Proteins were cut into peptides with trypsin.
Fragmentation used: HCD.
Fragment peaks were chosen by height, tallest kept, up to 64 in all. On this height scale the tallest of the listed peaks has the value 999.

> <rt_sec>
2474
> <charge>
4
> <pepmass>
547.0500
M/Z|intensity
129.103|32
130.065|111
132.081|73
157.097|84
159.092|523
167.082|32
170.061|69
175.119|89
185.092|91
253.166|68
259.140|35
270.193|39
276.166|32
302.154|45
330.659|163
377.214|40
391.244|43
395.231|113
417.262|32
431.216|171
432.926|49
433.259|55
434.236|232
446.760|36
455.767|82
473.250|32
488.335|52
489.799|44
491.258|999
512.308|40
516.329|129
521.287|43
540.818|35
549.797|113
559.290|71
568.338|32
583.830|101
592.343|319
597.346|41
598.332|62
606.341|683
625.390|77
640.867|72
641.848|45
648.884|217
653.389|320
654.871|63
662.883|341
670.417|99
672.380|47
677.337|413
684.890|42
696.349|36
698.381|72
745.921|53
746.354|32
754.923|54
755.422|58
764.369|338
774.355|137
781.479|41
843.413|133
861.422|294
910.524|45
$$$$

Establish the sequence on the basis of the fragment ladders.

The 4+ precursor ion, m/z 547.0500, has neutral mass 2184.171 Da.

y ions in order from the C-terminus, measured from water plus a proton (19.018):
y1 175.119: +156.101 = R
y2 276.166: +101.047 = T
y3 377.214: +101.048 = T
y4 434.236: +57.022 = G
y5 491.258: +57.022 = G
y6 677.337: +186.079 = W
y7 764.369: +87.032 = S
y8 861.422: +97.053 = P
Subtracting the last y ion from MH+: 1323.76 = residues not identified by this step

b series read N-terminus first; origin at a proton (1.007):
b2 270.193: +269.186 = possibly L/I + R
b3 417.262: +147.069 = F
b4 516.329: +99.067 = V
b5 653.389: +137.060 = H
b6 781.479: +128.090 = K
b7 910.524: +129.045 = E

b 910.524 plus y 861.422 differs from the neutral mass plus two protons by 414.24 = residues not identified by this step

From these steps alone: [269.186 Da]FVHKE[414.24 Da]PSWGGTTR.

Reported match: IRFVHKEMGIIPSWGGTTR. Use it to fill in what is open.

- IR: calculated 269.185, observed 269.186
- MGII: calculated 414.230, observed 414.24
Whole peptide: calculated 2184.163 Da, measured 2184.171.

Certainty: 99%
Fragment annotation:
157.097 → int. PS-CO
159.092 → imm. W
167.082 → int. PS-H2O
175.119 → y1
185.092 → int. PS
253.166 → b2-NH3
259.140 → y2-NH3
270.193 → b2
276.166 → y2
302.154 → int. MGI
330.659 → y6-NH3 2+
377.214 → y3
391.244 → b6 2+
417.262 → b3
431.216 → y8 2+
434.236 → y4
446.760 → b7-H2O 2+
455.767 → b7 2+
473.250 → y5-H2O
488.335 → a4
491.258 → y5
516.329 → b4
521.287 → b8 2+
549.797 → b9 2+
606.341 → b10 2+
625.390 → a5
653.389 → b5
662.883 → b11 2+
677.337 → y6
745.921 → b13-H2O 2+
746.354 → y7-H2O
754.923 → b13 2+
755.422 → b13 2+ 13C
764.369 → y7
781.479 → b6
843.413 → y8-H2O
861.422 → y8
910.524 → b7